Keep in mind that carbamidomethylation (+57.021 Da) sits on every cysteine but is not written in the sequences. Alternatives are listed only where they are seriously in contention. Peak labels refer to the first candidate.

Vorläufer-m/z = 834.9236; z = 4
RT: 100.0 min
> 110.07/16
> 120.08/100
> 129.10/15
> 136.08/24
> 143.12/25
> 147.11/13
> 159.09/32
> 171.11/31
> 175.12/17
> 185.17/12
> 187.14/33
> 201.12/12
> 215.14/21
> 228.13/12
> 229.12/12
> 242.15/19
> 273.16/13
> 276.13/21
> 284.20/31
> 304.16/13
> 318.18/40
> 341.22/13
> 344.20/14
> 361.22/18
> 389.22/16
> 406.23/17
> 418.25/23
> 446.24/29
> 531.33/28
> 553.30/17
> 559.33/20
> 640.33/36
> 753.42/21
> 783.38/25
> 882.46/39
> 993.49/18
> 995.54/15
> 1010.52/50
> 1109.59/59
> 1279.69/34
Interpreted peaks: 120.08 [immonium F], 129.10 [y1-H2O], 143.12 [a2], 147.11 [y1], 159.09 [immonium W], 171.11 [b2], 228.13 [int. GAV], 284.20 [b3], 783.38 [y5], 882.46 [y6], 995.54 [y7]
Candidate peptides:
- GILVASDSGAVELWELDENETLIVSK[+114.0429]FCK (prob. 55%)
- GILVASDSGAVELWELDENETLIVSKFCK[+114.0429] (prob. 5%)
The fragments leave the site open.
Measured neutral mass: 3335.665 Da
Further peaks fit a co-eluting peptide: LGFAGLVQEISFGTTK, 2+, precursor 834.45. Ions: 318.18 [b3], 389.22 [b4], 406.23 [y4], 446.24 [b5], 553.30 [y5], 559.33 [b6], 640.33 [y6], 753.42 [y7], 1010.52 [y9], 1109.59 [y10], 1279.69 [y12]

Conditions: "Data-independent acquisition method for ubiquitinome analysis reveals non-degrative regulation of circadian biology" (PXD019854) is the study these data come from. Sample origin: Homo sapiens. Sample conditions: strain: U2OS; material: cells; treatment: MG132 (proteasome inhibitor); dose: 10 µM; time: 4 h; medium: DMEM with 10% fetal bovine serum; extract: diGly (K-ε-GG) antibody enrichment; fraction: pool P2. Digestion: trypsin. How were the spectra acquired? On Q Exactive, using HCD.